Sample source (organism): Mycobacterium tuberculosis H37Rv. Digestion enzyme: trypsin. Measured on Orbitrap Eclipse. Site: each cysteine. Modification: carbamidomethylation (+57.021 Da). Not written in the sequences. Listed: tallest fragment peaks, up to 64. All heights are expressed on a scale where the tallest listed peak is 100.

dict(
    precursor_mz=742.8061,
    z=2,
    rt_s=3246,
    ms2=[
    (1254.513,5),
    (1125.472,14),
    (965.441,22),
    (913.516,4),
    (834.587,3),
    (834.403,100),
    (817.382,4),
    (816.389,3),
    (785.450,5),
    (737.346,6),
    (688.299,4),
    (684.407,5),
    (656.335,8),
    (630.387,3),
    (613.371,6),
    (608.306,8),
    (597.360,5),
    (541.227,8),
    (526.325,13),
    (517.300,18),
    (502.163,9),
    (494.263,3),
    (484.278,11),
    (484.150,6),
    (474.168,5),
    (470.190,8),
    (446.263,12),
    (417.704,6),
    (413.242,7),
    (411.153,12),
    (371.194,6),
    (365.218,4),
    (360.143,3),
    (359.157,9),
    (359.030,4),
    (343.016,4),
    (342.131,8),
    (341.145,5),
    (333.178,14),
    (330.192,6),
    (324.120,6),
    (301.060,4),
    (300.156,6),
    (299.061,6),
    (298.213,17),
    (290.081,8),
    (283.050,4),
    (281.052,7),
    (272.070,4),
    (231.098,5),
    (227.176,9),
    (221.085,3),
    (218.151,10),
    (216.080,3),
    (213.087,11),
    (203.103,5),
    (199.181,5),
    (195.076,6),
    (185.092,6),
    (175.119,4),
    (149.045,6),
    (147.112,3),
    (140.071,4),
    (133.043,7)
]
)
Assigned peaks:
y1 +K	147.112
y3 +AF	365.218
y4 +E	494.263
y5 +N	608.306
y6 +E	737.346
y7 +P	834.403
y7^2	417.704
y8 +M	965.441
y9 +C	1125.472
y10 +E	1254.513
b2 +ET	231.098
b3 +E	360.143
y7-H2O	816.389
y7-NH3	817.382
b2-H2O	213.087
b3-H2O	342.131
b4-H2O	502.163
a2	203.103
EC-H2O internal	272.070
EC internal	290.081
PEN internal	341.145
PENE internal	470.190
PENEA internal	541.227
PENEAF internal	688.299
imm(C(cam))	133.043
Peptide: ETECMPENEAFK, probability 0.98
Mods: only the fixed ones; Formula: C61H93N15O24S2; Calculated monoisotopic mass: 1483.5959 Da; Cleavages seen: 9 of 11; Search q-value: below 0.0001
Further peaks fit a co-eluting peptide: SSPDADQTAPEVLR, 2+, precursor 743.36. Ions: y1 175.119, y5 613.371, y6 684.407, y7 785.450, y8 913.516